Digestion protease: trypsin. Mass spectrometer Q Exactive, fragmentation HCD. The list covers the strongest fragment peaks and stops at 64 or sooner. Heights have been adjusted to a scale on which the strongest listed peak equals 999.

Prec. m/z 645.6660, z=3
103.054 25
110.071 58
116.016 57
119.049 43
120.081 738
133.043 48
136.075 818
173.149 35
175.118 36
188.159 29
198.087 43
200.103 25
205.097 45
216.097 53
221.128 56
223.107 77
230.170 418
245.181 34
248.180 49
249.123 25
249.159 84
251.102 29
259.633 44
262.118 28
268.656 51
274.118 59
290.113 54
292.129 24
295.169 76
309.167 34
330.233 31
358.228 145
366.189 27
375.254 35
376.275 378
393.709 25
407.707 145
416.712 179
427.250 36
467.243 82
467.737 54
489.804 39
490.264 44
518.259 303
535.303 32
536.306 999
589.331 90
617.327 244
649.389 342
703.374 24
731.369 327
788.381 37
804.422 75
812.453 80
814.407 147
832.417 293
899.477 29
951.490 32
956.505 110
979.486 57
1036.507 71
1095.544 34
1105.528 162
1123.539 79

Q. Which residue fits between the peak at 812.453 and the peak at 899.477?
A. The observed gap, 87.024, agrees with the residue mass of serine (S), 87.032.

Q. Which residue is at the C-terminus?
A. That is lysine (K).

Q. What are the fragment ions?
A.
376.28 → y1
536.31 → y2
268.66 → y2++
649.39 → y3
812.45 → y4
899.48 → y5
956.51 → y6
358.23 → b1
518.26 → b2
617.33 → b3
731.37 → b4
832.42 → b5
979.49 → b6
1036.51 → b7
1123.54 → b8
814.41 → b5-H2O
1105.53 → b8-H2O
330.23 → a1
490.26 → a2
589.33 → a3
703.37 → a4
804.42 → a5
951.49 → a6
1095.54 → a8
198.09 → int. NT-H2O
205.10 → int. FG
216.10 → int. NT
221.13 → int. TF-CO
223.11 → int. SY-CO
249.12 → int. TF
251.10 → int. SY
274.12 → int. FGS-H2O
292.13 → int. FGS
120.08 → immonium F
133.04 → immonium C(cam)
136.08 → immonium Y
230.17 → tag ion

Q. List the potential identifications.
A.
  (tmt)-QC(cam)VNTFGSYIC(cam)K(tmt) | 99%

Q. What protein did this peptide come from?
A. Nephronectin (Npnt, Q91V88), residues 185 to 196.